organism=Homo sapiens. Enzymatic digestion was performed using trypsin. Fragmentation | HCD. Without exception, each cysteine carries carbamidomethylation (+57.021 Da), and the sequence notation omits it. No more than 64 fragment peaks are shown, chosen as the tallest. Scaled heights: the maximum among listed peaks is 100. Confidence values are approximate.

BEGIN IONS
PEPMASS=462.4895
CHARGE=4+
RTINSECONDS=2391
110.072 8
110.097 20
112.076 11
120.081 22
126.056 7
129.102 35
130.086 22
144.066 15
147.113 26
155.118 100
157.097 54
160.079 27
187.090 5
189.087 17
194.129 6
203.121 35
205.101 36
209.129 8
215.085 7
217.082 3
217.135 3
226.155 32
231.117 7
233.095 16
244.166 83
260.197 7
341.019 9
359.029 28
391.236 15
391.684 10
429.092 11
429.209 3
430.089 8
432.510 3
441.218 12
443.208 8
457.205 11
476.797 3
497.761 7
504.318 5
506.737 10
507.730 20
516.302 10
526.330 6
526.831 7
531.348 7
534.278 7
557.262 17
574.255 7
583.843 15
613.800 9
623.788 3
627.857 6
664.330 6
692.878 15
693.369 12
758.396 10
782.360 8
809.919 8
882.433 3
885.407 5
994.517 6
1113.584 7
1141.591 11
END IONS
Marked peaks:
- 147.11: y1
- 244.17: y2
- 391.24: y3
- 504.32: y4
- 692.88: y11^2
- 758.40: y12^2
- 231.12: b2
- 129.10: y1-H2O
- 130.09: y1-NH3
- 226.16: y2-H2O
- 203.12: a2
- 110.07: immonium H
- 120.08: immonium F
Best match: VMTMMIRDHEVLFPK - firm, 99%
PTMs: none
Formula: C82H135N21O21S3
Theoretical neutral mass: 1845.9304 Da
Error: -0.8 ppm
Explained intensity: 33%
Bonds covered: 7 of 14
Neutral mass: 1845.929 Da